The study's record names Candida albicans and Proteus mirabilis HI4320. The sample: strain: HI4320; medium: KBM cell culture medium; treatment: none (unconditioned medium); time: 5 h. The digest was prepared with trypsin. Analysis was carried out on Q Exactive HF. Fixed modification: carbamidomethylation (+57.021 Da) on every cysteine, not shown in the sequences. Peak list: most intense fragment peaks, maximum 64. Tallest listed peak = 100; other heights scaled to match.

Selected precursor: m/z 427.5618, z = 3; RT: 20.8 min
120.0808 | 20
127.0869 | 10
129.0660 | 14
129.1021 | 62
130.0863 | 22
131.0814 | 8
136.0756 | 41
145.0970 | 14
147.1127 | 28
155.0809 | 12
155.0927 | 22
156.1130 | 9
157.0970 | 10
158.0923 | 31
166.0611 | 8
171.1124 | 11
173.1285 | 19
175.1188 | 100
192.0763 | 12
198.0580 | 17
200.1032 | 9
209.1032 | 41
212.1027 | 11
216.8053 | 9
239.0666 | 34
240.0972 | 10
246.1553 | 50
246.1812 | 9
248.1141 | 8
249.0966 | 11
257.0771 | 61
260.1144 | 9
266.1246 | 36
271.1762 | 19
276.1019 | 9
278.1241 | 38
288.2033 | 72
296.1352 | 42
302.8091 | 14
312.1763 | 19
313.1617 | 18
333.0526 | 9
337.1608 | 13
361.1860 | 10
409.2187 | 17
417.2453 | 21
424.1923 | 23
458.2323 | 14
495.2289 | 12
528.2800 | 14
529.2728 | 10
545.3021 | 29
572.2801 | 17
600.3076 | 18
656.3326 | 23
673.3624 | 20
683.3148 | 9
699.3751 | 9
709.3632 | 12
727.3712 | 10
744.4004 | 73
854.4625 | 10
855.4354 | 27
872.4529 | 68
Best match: ISAHQAQQELR
Confidence: 0.99
Calculated monoisotopic mass: 1279.6633 Da; Precursor error: +0.2 ppm; Explained intensity: 45%; Source protein: Bifunctional aspartokinase/homoserine dehydrogenase (metL, B4F180); Organism: Proteus mirabilis; Residues the ladder does not order: I1-H4
Peak identities:
175.1188 y1
744.4004 y6
288.2033 y2
872.4529 y7
296.1352 internal-SAH
278.1241 internal-SAH-H2O
158.0923 y1-NH3
545.3021 y4
855.4354 y7-NH3
656.3326 y5-NH3
424.1923 internal-SAHQ
417.2453 y3
673.3624 y5
271.1762 y2-NH3
173.1285 a2
409.2187 b4
528.2800 y4-NH3
337.1608 internal-AHQ
727.3712 y6-NH3